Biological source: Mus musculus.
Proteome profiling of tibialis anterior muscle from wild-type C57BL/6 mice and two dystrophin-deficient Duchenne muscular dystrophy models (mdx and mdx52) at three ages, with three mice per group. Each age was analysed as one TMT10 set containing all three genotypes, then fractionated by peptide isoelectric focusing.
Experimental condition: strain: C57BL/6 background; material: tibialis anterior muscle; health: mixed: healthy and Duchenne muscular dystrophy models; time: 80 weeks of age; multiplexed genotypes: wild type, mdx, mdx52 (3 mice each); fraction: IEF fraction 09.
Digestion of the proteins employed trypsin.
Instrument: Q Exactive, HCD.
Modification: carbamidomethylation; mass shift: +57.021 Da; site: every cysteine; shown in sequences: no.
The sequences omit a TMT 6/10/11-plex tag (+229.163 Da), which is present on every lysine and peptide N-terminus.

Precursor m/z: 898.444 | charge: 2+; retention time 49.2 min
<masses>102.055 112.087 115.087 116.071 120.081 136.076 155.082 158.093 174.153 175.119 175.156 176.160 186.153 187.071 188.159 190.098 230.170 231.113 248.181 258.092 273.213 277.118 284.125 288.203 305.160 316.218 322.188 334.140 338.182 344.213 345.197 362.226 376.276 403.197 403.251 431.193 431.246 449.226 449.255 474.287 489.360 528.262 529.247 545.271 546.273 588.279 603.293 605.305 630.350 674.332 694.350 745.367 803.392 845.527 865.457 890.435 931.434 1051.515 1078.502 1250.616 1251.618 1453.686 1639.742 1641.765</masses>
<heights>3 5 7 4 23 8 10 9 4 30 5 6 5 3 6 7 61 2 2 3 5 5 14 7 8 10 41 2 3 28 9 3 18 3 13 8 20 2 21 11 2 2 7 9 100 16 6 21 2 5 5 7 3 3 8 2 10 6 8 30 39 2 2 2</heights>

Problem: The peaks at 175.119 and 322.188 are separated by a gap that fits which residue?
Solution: It works out to 147.069, which fits phenylalanine (F) (residue mass 147.068).

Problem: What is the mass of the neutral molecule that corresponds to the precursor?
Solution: 1794.873 Da. Working: subtract the proton mass 1.00728 from the m/z, then multiply by 2.

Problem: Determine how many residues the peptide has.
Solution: 15 residues long.

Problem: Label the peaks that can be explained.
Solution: Imm-E (102.055) | Imm-R-NH3 (112.087) | Imm-F (120.081) | internal PG (155.082) | y1-NH3 (158.093) | y1 (175.119) | internal GE (187.071) | whole tag (230.170) | internal EF (277.118) | internal PGE (284.125) | y2-NH3 (305.160) | a1 (316.218) | y2 (322.188) | internal GEF (334.140) | b1 (344.213) | a2 (403.251) | internal PGEF (431.193) | b2 (431.246) | b3-H2O (528.262) | b3-NH3 (529.247) | b3 (546.273) | y5-NH3 (588.279) | b4 (603.293) | y5 (605.305) | b5 (674.332) | b6 (745.367) | y7 (865.457) | b8 (931.434) | y9 (1051.515) | b9 (1078.502) | y12 (1250.616) | y12 isotope (1251.618)

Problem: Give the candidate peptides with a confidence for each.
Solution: NSN(deam)GAAGEFLPGEFR (firm, 99%)